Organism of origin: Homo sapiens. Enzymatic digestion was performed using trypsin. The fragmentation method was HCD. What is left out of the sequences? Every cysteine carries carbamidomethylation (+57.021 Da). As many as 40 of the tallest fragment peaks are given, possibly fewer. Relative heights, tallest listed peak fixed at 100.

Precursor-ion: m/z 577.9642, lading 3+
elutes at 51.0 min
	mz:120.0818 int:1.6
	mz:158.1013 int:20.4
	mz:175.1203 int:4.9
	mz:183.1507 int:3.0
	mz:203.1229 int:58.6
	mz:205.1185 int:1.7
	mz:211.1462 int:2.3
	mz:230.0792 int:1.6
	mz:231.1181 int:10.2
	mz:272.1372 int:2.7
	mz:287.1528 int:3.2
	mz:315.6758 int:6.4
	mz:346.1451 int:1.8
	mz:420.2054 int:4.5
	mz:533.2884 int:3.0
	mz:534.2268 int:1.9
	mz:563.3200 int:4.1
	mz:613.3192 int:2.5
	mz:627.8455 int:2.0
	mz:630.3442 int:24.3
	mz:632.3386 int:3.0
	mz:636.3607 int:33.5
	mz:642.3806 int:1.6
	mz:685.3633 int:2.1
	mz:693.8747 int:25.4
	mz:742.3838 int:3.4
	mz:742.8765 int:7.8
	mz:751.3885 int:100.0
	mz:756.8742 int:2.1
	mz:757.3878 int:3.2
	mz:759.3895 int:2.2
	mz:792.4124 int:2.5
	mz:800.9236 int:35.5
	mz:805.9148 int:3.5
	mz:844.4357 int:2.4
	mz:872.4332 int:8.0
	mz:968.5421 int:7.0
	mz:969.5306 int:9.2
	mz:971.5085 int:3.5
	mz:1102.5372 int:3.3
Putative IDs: {"MVDNFRPLQ(deam)PLMNR": 0.75, "MVDN(deam)FRPLQPLMNR": 0.25}
Positional isomers that this scan does not fully resolve.
From protein: Carbonic anhydrase 5B, mitochondrial (CA5B, Q9Y2D0)
Identified fragments for the first candidate: 175.12 y1; 420.21 y3; 533.29 y4; 630.34 y5; 315.68 y5²⁺; 759.39 y6; 969.53 y8; 563.32 y9²⁺; 693.87 y11²⁺; 751.39 y12²⁺; 800.92 y13²⁺; 231.12 b2; 346.15 b3; 1102.54 b9; 272.14 y2-NH3; 613.32 y5-NH3; 685.36 y11-NH3²⁺; 742.38 y12-H2O²⁺; 742.88 y12-NH3²⁺; 792.41 y13-NH3²⁺; 203.12 a2; 183.15 internal PL-CO; 211.15 internal PL; 230.08 internal DN; 120.08 imm F